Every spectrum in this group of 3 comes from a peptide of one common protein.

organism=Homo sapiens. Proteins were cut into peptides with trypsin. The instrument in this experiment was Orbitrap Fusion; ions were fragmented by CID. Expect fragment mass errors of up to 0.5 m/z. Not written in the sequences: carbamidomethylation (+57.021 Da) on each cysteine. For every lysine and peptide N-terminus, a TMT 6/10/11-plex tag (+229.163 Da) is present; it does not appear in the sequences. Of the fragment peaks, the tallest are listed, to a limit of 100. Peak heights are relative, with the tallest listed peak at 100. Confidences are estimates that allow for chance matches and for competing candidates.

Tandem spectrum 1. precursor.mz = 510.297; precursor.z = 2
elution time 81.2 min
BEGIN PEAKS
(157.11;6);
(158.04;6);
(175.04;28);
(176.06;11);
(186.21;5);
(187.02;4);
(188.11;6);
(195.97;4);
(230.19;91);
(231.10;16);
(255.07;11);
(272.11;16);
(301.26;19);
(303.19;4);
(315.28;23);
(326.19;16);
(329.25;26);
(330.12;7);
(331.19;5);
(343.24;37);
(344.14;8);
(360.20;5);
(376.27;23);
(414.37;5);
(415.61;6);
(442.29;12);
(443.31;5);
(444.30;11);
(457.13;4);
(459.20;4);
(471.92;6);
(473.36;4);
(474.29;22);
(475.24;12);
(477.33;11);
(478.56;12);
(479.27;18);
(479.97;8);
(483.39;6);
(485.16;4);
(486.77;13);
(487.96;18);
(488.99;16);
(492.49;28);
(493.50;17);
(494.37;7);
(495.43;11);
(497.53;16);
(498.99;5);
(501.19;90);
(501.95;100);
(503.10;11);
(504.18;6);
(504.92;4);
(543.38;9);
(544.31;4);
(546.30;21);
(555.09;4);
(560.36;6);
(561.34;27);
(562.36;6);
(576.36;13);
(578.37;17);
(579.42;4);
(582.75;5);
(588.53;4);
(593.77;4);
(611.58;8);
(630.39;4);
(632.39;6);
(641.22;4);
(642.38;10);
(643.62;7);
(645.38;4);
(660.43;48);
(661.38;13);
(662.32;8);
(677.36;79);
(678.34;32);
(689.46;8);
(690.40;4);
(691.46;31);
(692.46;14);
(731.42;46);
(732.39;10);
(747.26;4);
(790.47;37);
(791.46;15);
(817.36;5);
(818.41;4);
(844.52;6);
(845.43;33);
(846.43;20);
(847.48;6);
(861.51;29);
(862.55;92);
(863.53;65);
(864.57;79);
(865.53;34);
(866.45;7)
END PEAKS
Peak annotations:
175.04: y1
360.20: y3
459.20: y4
230.19: y4²⁺
546.30: y5
677.36: y6
343.24: b1
474.29: b2
561.34: b3
660.43: b4
731.42: b5
845.43: b6
157.11: y1-H2O
158.04: y1-NH3
272.11: y2-NH3
543.38: b3-H2O
642.38: b4-H2O
315.28: a1
632.39: a4
501.19: parent-H2O²⁺
562.36: b3 13C
661.38: b4 13C
678.34: y6 13C
732.39: b5 13C
846.43: b6 13C
Possible peptides:
1. IMSVANR	98%

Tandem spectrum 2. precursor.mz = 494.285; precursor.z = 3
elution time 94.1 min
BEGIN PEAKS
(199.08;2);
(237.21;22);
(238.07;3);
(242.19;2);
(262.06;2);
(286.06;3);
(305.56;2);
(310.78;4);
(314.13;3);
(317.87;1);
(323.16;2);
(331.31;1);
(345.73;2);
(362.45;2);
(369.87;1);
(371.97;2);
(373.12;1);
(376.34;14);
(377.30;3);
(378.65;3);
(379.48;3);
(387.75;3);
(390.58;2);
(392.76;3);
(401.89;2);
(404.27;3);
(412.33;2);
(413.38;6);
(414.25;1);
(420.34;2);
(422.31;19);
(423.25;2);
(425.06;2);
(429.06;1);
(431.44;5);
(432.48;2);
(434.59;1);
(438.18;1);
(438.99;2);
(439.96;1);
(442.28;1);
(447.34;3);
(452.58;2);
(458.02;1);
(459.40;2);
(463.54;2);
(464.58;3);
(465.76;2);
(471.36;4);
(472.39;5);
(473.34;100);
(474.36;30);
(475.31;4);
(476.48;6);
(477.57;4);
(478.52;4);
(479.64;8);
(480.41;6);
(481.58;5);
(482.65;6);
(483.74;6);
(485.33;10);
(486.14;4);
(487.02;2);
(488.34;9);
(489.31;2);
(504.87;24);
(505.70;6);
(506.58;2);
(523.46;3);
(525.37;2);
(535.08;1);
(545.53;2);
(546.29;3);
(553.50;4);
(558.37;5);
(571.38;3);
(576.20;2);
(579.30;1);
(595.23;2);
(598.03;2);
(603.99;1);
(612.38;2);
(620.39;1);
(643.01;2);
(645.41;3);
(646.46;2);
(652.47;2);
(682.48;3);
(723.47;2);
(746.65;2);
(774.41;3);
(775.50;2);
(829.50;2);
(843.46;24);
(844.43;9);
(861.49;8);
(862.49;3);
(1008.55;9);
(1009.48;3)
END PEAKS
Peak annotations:
376.34: y1
473.34: y2
237.21: y2²⁺
471.36: b2
558.37: b3
645.41: b4
774.41: b5
387.75: b5²⁺
861.49: b6
1008.55: b7
504.87: b7²⁺
843.46: b6-H2O
422.31: b6-H2O²⁺
488.34: parent-H2O³⁺
377.30: y1 13C
474.36: y2 13C
646.46: b4 13C
775.50: b5 13C
844.43: b6-H2O 13C
862.49: b6 13C
1009.48: b7 13C
Possible peptides:
1. IQSSESFPK	99%

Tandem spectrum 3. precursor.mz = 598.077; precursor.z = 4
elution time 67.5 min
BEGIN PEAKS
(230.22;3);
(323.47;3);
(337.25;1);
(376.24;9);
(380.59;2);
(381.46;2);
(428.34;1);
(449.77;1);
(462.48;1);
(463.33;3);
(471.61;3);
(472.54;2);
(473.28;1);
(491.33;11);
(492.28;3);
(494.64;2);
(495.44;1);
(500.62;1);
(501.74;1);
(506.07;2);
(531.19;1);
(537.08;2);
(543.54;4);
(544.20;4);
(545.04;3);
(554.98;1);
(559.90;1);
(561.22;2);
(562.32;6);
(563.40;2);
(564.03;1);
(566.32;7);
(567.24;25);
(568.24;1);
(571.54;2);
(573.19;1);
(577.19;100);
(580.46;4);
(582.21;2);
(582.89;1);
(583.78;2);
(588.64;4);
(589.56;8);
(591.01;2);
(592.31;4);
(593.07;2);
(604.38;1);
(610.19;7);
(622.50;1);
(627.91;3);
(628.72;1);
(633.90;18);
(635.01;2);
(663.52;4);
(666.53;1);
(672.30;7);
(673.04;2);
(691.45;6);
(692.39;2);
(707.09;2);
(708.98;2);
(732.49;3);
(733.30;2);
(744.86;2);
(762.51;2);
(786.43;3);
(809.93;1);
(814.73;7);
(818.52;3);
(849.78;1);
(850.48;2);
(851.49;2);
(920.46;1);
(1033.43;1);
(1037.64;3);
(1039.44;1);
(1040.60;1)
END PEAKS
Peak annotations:
376.24: y1
491.33: y2
562.32: y3
691.45: y4
762.51: y5
592.31: b9²⁺
663.52: b11²⁺
707.09: b12²⁺
814.73: b14²⁺
567.24: b15³⁺
633.90: b17³⁺
492.28: y2 13C
563.40: y3 13C
692.39: y4 13C
Possible peptides:
1. HHPPVLVSSAASSQAEADK	99%

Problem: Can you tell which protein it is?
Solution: Triple functional domain protein (TRIO, O75962).